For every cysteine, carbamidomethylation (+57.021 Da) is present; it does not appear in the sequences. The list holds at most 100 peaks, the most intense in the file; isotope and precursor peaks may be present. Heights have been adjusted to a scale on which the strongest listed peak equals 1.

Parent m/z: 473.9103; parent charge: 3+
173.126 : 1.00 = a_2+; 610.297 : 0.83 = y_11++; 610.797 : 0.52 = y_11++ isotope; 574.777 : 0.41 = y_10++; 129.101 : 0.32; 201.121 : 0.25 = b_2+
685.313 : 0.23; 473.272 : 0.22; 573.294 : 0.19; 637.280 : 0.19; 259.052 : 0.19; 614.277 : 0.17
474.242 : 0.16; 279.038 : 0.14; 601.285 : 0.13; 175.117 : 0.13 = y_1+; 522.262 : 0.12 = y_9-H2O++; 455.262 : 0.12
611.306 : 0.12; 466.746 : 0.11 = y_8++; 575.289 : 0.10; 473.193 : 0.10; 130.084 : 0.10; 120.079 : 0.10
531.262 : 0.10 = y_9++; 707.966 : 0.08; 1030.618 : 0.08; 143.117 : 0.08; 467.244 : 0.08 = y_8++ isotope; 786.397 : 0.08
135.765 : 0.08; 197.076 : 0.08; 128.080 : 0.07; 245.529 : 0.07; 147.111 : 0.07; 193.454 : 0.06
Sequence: SLASEESASLNRR (highly likely)
Modifications: none
Formula: C56H98N20O23
Calculated mass: 1418.7114 Da
Mass error: -1.6 ppm
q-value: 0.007
Residues whose order the peaks leave open: S1-L2, E6-R12

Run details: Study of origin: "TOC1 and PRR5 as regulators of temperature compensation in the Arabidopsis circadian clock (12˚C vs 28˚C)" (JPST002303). The analysed material came from Arabidopsis thaliana. enzyme=trypsin. Instrument: Orbitrap Exploris 480; fragmentation: HCD.